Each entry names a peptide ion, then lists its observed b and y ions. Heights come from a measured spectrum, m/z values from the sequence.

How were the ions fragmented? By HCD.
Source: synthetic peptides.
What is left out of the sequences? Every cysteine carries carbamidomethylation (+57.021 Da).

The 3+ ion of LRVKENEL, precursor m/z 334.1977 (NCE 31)
270.192 100 b2
313.703 33 b5++
369.261 69 b3
370.724 21 b6++
435.246 27 b7++
444.251 40 y7++
497.356 81 b4
626.398 97 b5
740.441 27 b6

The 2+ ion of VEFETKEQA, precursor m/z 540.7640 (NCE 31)
218.114 5 y2
229.118 100 b2
347.156 4 y3
376.187 4 b3
426.709 3 y7++
475.251 21 y4
576.299 59 y5
705.341 32 y6
852.410 78 y7
863.415 4 b7
981.452 18 y8

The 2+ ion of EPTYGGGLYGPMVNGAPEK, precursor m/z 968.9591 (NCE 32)
147.113 12 y1
227.103 23 b2
276.155 7 y2
328.150 8 b3
373.208 100 y3
444.245 12 y4
471.739 2 y9++
491.214 4 b4
501.267 23 y5
605.257 2 b6
615.310 42 y6
662.278 6 b7
695.345 1 y14++
714.378 14 y7
775.362 6 b8
845.419 2 y8
904.438 2 y18++
938.425 2 b9
942.471 30 y9
995.447 4 b10
999.493 66 y10
1162.556 44 y11
1275.640 7 y12
1332.662 10 y13
1389.683 11 y14
1446.705 23 y15
1609.768 4 y16
1710.816 3 y17

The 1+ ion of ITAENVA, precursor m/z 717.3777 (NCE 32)
215.139 63 b2
286.176 17 b3
303.166 19 y3
415.219 83 b4
529.262 90 b5
628.330 100 b6